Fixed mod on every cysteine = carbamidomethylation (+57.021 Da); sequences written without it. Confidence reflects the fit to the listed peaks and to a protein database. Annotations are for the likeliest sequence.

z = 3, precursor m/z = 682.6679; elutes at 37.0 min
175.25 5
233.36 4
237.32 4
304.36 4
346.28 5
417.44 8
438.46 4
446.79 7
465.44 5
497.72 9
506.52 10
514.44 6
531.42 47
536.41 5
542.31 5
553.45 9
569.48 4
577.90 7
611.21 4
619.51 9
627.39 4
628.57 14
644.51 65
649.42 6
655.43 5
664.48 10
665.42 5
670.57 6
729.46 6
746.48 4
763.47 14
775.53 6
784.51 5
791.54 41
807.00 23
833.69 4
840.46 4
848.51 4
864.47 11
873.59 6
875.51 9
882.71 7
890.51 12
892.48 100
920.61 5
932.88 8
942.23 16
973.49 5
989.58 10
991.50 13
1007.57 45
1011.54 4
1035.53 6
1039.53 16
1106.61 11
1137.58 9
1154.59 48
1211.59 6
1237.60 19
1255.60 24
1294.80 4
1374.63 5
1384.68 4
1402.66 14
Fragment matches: 175.25 y1 +R; 304.36 y2 +E; 417.44 y3 +I; 531.42 y4 +N; 644.51 y5 +L; 791.54 y6 +F; 1007.57 y8 +DT; 942.23 y15++; 536.41 b4; 649.42 b5 +L; 763.47 b6 +N; 1039.53 b8 +EF; 1255.60 b10 +DT; 1402.66 b11 +F; 627.39 y5-NH3; 989.58 y8-H2O; 746.48 b6-NH3; 1237.60 b10-H2O; 619.51 b10-H2O++; 1384.68 b11-H2O; 864.47 a7; 628.57 b10++ or y15+++; 875.51 y7-NH3 or b7-NH3; 892.48 b7 or y7; 1137.58 y9-NH3 or b9-NH3; 1154.59 y9 or b9
First choice: YTDRLNEFDTFLNIER
Probability: 99%
Modifications: none | Monoisotopic mass: 2044.9854 Da | Mass error: -1.7 ppm | Explained intensity: 69% | Cleavages seen: 11 of 15 | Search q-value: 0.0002 | Observed mass: 2044.982 Da | Order not shown by the fragments: T2-R4, E7-F8, D9-T10

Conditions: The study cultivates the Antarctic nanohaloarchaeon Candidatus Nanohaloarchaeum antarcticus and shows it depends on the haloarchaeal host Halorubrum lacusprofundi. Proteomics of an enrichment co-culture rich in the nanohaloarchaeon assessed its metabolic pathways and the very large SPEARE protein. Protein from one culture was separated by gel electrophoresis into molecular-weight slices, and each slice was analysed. Recorded for this sample: run type: fraction series; organism: Candidatus Nanohaloarchaeum antarcticus with Halorubrum lacusprofundi (enrichment co-culture); material: cells (whole cell protein extract); extract: SDS-PAGE gel slice, in-gel trypsin digest; fraction: gel slice below 52 kDa. Peptides were generated by digestion with trypsin. MS used: Orbitrap Fusion Lumos. Fragment masses are of low resolution, good to about 0.5 m/z.